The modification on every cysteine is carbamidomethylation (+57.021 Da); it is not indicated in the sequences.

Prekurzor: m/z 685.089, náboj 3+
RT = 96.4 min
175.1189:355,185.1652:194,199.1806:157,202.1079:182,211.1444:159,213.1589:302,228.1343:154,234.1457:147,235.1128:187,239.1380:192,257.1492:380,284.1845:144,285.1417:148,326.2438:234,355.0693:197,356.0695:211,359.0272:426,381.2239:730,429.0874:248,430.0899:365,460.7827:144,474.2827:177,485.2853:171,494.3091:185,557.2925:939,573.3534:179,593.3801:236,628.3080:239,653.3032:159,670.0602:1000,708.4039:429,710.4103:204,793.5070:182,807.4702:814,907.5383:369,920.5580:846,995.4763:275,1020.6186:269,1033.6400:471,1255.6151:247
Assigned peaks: 326.2438 -> internal VLI, 381.2239 -> y3, 460.7827 -> b8++, 494.3091 -> y4, 593.3801 -> y5, 708.4039 -> b6, 807.4702 -> b7, 907.5383 -> y8, 920.5580 -> b8, 1020.6186 -> y9, 1033.6400 -> b9
Peptide: (ac)-VRIPAEVLILNSIVLPHK
Conf.: 45%
Other contenders: none of these, 55%

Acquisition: The sample is from Mus musculus. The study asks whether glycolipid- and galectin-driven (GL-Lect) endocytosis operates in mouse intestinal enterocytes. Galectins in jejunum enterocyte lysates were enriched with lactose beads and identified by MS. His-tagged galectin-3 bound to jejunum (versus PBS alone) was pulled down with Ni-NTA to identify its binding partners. Recorded for this sample: strain: C57BL/6; material: jejunum enterocytes. The protease here was trypsin. The experiment used HCD for fragmentation.